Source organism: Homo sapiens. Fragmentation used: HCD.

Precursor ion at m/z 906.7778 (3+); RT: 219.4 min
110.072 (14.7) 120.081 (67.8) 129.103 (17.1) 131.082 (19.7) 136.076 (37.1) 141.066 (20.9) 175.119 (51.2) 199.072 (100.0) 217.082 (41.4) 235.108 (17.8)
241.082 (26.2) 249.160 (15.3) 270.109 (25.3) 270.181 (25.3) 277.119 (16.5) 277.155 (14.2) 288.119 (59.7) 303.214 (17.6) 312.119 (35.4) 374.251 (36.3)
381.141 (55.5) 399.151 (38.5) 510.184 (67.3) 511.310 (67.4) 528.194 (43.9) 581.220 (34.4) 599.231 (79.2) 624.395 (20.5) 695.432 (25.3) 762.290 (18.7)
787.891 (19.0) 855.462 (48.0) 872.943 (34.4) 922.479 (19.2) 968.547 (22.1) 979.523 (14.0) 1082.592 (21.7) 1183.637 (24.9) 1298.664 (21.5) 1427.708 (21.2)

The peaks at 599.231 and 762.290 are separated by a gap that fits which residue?
Observed difference: 163.059. Matching residue: tyrosine (Y). Residue mass: 163.063.

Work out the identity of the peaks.
110.072 (H immonium), 120.081 (F immonium), 136.076 (Y immonium), 175.119 (y1), 199.072 (int(SE-H2O)), 217.082 (int(SE)), 235.108 (int(AY)), 241.082 (b2), 249.160 (int(YL-CO)), 270.109 (int(EAS-H2O)), 270.181 (int(LVG)), 277.119 (int(FE)), 277.155 (int(YL)), 288.119 (int(EAS)), 303.214 (y2), 312.119 (b3), 374.251 (y3), 381.141 (b4-H2O), 399.151 (b4), 510.184 (b5-H2O), 511.310 (y4), 528.194 (b5), 581.220 (b6-H2O), 599.231 (b6), 624.395 (y5), 695.432 (y6), 762.290 (b7), 787.891 (y13(2+)), 855.462 (y7), 872.943 (y15(2+)), 922.479 (y16(2+)), 968.547 (y8), 1082.592 (y9), 1183.637 (y10), 1298.664 (y11), 1427.708 (y12)

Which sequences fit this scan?
(-17.03)-QEASEAYLVGLFEDTNLC(+57.02)AIHAKR
Certainty: near certain, 99%
Other contenders: none close

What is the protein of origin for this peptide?
Histone H3.3 (H3-3A, P84243), residues 94 to 117; it is shared, with other genes numbering 1.

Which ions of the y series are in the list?
y1, y2, y3, y4, y5, y6, y7, y8, y9, y10, y11, y12, y13, y15 and y16.

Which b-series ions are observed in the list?
b2, b3, b4, b5, b6 and b7.